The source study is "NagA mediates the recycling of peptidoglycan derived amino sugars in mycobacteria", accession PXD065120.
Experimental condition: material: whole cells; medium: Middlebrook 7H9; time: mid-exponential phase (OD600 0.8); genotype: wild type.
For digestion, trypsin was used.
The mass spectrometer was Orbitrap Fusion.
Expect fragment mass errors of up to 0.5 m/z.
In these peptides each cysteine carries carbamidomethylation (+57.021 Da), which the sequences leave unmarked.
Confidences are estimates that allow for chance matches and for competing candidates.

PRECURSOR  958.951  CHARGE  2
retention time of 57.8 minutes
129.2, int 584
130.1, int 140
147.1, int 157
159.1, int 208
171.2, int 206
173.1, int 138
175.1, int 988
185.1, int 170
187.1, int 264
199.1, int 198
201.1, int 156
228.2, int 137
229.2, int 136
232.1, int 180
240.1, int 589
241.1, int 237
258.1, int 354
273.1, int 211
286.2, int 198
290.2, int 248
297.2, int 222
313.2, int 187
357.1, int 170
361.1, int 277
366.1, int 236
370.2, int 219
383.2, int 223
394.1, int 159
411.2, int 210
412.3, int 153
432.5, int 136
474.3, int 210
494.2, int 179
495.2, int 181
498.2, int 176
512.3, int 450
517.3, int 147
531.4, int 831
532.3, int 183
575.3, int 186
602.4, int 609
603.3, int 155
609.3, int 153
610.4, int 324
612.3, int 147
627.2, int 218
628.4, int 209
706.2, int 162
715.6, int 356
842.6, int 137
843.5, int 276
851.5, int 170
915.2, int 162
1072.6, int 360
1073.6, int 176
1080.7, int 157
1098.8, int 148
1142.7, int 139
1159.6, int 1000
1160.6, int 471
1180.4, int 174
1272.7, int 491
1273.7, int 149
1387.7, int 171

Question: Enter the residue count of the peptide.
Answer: 18 residues.

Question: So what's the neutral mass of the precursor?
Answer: The m/z less the proton mass (1.00728), all multiplied by 2, is 1915.887 Da.

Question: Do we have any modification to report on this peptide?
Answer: No, none to report.

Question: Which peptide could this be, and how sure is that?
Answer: EQGNTDLSNDQLAGLADR
Probability correct: 0.99
Could also be: none found

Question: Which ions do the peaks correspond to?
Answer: 175.1 -> y1 | 240.1 -> b2-H2O | 258.1 -> b2 | 273.1 -> y2-NH3 | 290.2 -> y2 | 297.2 -> b3-H2O | 361.1 -> y3 | 411.2 -> b4-H2O | 474.3 -> y4 | 512.3 -> b5-H2O | 531.4 -> y5 | 532.3 -> y5 M+1 | 602.4 -> y6 | 603.3 -> y6 M+1 | 627.2 -> b6-H2O | 715.6 -> y7 | 843.5 -> y8 | 1072.6 -> y10 | 1073.6 -> y10 M+1 | 1159.6 -> y11 | 1160.6 -> y11 M+1 | 1272.7 -> y12 | 1273.7 -> y12 M+1 | 1387.7 -> y13

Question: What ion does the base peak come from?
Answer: m/z: 1159.6 | Ion: y11 | Description: the last 11 residues (SNDQLAGLADR), charge 1+

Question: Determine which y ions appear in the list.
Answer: y1, y2, y3, y4, y5, y6, y7, y8, y10, y11, y12 and y13.

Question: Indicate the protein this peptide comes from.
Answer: Thioredoxin-like fold domain-containing protein (MSMEI_1180, I7G3A8), residues 167 to 184 (shared; other genes: 1).

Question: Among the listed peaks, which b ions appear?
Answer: b2.